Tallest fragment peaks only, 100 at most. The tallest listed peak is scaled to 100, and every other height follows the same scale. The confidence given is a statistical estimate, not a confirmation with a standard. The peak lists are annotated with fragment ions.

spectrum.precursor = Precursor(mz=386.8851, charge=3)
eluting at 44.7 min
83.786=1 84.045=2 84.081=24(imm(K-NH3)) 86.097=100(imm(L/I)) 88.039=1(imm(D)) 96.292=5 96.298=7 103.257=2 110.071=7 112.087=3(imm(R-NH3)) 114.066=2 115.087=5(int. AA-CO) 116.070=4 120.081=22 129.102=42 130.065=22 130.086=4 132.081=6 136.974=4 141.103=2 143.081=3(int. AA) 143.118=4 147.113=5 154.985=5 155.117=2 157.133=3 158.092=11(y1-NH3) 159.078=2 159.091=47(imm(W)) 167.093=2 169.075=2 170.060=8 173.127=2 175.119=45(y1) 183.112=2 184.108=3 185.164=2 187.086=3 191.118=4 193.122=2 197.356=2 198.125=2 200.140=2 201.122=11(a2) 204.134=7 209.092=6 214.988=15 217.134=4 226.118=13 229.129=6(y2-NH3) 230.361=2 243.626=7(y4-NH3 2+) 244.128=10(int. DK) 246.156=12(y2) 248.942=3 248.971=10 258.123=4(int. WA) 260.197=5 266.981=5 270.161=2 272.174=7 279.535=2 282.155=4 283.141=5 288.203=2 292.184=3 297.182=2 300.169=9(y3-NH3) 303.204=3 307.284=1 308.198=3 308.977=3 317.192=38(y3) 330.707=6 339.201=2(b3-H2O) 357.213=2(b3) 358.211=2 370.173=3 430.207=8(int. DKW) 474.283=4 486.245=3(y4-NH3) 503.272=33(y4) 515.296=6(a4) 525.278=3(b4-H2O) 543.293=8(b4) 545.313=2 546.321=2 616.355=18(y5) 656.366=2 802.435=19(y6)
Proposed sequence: LDKWLWAAR
Confidence: near certain, 99%
Modified residues: none; Molecular formula: C56H83N15O12; Monoisotopic mass: 1157.6346 Da; Precursor error: -0.9 ppm; Share of listed intensity explained: 58%; Cleavages seen: 6 of 8; Taxon: Escherichia coli; Observed mass: 1157.633 Da; Residues the ladder does not order: L1-K3

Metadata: The sample was obtained from Escherichia coli. Cleavage enzyme: trypsin. MS instrument: Q Exactive | fragmentation: HCD.